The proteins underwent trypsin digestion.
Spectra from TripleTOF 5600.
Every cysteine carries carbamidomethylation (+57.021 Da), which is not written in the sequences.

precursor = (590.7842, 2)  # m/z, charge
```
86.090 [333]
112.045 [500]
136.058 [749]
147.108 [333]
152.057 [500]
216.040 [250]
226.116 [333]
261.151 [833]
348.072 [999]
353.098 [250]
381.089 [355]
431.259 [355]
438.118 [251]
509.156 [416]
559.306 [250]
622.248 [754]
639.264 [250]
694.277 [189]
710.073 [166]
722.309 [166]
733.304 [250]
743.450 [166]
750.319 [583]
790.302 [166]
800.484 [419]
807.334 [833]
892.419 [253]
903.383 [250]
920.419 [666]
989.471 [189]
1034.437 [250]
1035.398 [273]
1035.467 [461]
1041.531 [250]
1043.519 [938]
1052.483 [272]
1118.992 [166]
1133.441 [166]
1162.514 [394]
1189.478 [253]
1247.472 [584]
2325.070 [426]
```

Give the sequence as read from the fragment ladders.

The precursor sits at m/z 590.7842 with charge 2+, so the neutral mass is 1179.554 Da.

The y ions, taken from the C-terminus, build up from water plus a proton (19.018):
y2 261.151: +242.133 = a mass that would fit E + L/I, or K + N
y4 431.259: +170.108 = a mass that would fit A + V, or G + L/I
y 743.450: +312.191 = maybe R + R
Between the last y ion and the whole peptide (MH+): 437.11 = an unread stretch

b ladder from the N-terminus, baseline proton = 1.007:
b 381.089: +380.082 = an unread stretch
b 438.118: +57.029 = G
b 509.156: +71.038 = A
b 622.248: +113.092 = L/I
b 807.334: +185.086 = a mass that would fit A + N, or G + Q
b 920.419: +113.085 = L/I
Whole peptide (MH+, less water) minus the last b ion: 242.13 = a mass that would fit E + L/I, or K + N

The complement of y 431.259 lies 128.06 from b 622.248: Q
The complement of y 431.259 lies 57.02 from b 807.334: G

Partial sequence: <gap 380.082>GALQGL<gap 242.133>. Mass does not tell L from I, so L stands for either.

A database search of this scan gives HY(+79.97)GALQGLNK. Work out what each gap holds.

- HY(+79.97): calculated 380.089, observed 380.082
- NK: calculated 242.138, observed 242.133
Its calculated mass is 1179.544 Da, and the precursor gives 1179.554.

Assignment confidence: good, 95%
Fragment assignments: {"261.15": "y2", "431.26": "y4", "743.45": "y7", "381.09": "b2", "438.12": "b3", "509.16": "b4", "622.25": "b5", "807.33": "b7", "920.42": "b8", "1034.44": "b9", "790.30": "b7-NH3", "903.38": "b8-NH3", "353.10": "a2", "216.04": "Y(ph) immonium"}